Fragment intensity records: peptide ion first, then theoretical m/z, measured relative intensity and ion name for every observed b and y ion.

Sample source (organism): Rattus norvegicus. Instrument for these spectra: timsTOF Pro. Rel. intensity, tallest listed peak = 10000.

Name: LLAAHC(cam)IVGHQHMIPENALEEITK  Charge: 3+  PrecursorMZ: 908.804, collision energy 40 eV
361.2445   2771 (y3)
506.3085   2952 (b5)
536.7897   6387 (b10^2)
619.3297   542 (y5)
669.3484   6025 (b12^2)
734.8687   2289 (b13^2)
791.4107   10000 (b14^2)
803.4509   4700 (y7)
973.4937   5542 (y17^2)
1046.5364   1326 (y9)
1053.5404   2771 (b19^2)
1072.5720   2410 (b10)
1143.5892   2771 (y10)
1178.5804   2771 (y20^2)
1200.6306   2350 (b11)
1214.0990   4216 (y21^2)
1239.1250   4639 (b22^2)
1289.6489   4277 (b23^2)
1306.1597   3735 (y23^2)

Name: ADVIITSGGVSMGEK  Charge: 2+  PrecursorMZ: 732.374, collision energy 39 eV
286.1397   10000 (b3)
333.1768   2280 (y3)
399.2238   2839 (b4)
464.2173   3401 (y4)
512.3079   1720 (b5)
551.2494   3921 (y5)
650.3178   1639 (y6)
707.3392   960 (y7)
757.4091   2159 (b8)
764.3607   360 (y8)
851.3928   5239 (y9)
952.4404   6641 (y10)
1065.5245   3560 (y11)
1178.6085   440 (y12)

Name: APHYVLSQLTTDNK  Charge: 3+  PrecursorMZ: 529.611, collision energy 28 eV
261.1557   5747 (y2)
384.7056   3779 (b7^2)
448.7349   10000 (b8^2)
477.2303   5825 (y4)
555.8007   6221 (b10^2)
568.2878   2756 (b5)
578.2780   7324 (y5)
681.3719   2047 (b6)
691.3621   6299 (y6)
768.4039   5039 (b7)
819.4207   2205 (y7)
896.4625   709 (b8)

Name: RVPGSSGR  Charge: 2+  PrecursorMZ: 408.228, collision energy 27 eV
410.2510   9756 (b4)
463.2259   9390 (y5)
497.2831   9756 (b5)
560.2787   9878 (y6)
584.3151   10000 (b6)
641.3365   6221 (b7)
659.3471   8291 (y7)

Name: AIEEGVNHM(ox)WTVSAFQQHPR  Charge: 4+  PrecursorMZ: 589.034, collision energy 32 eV
272.1717   3845 (y2)
406.7117   6846 (y6^2)
409.2306   8691 (y3)
443.2137   3462 (b4)
485.7463   10000 (y8^2)
500.2351   6616 (b5)
535.2805   7769 (y9^2)
537.2892   9229 (y4)
665.3478   3538 (y5)
678.8440   7002 (y11^2)
812.4162   3691 (y6)
883.4533   4539 (y7)
927.4468   3076 (y15^2)
955.9576   8154 (y16^2)
970.4854   4153 (y8)
1069.5537   2922 (y9)

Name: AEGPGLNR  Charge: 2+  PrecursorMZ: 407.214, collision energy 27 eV
289.1619   639 (y2)
402.2459   3030 (y3)
412.1827   1299 (b5)
459.2674   4226 (y4)
556.3202   3484 (y5)
613.3416   10000 (y6)
742.3842   1443 (y7)

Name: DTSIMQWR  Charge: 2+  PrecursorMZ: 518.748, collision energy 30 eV
361.1983   3696 (y2)
417.1980   4512 (b4)
489.2568   4294 (y3)
620.2973   10000 (y4)
733.3814   1902 (y5)
820.4134   6470 (y6)
921.4611   1685 (y7)

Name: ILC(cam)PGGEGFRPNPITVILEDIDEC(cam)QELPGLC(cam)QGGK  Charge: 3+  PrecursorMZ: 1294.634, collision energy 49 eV
387.2061   6504 (b3)
389.2143   10000 (y4)
549.2449   9639 (y5)
673.8132   8433 (y12^2)
784.3658   6025 (b8)
816.4033   4819 (y8)
911.4876   5542 (b17^2)
929.4873   6987 (y9)
1058.5299   7954 (y10)

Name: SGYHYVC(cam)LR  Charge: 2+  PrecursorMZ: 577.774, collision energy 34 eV
308.1241   4077 (b3)
445.1830   4585 (b4)
448.2337   3250 (y3)
547.3021   9365 (y4)
608.2463   5986 (b5)
707.3148   6880 (b6)
710.3654   10000 (y5)
847.4243   6943 (y6)
867.3454   3120 (b7)
1010.4877   3503 (y7)
1067.5092   637 (y8)

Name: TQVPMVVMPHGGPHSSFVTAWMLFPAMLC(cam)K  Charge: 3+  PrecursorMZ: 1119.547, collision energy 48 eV
230.1135   7339 (b2)
329.1819   9634 (b3)
551.2680   2751 (y4)
557.2752   5322 (b5)
656.3436   6973 (b6)
719.3579   7158 (y6)
755.4120   1009 (b7)
866.4263   7158 (y7)
886.4525   5503 (b8)
895.4293   10000 (b17^2)
979.5104   8623 (y8)
1031.0059   9355 (b20^2)
1120.5642   5415 (b10)
1124.0455   6880 (b21^2)
1187.5684   3669 (y21^2)
1189.5658   2844 (b22^2)
1301.6150   5415 (y23^2)
1319.6420   3120 (b24^2)
1351.1492   6699 (y24^2)
1367.6672   4587 (y11)
1514.7300   4221 (y27^2)
1564.2642   4678 (y28^2)

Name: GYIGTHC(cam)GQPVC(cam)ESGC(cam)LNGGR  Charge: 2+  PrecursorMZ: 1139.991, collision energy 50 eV
516.2889   2167 (y5)
629.3042   10000 (b6)
676.3195   5835 (y6)
733.3410   8999 (y7)
820.3730   9502 (y8)
974.4149   6665 (b9)
1109.4463   8501 (y10)
1170.5360   3501 (b11)
1305.5674   5166 (y12)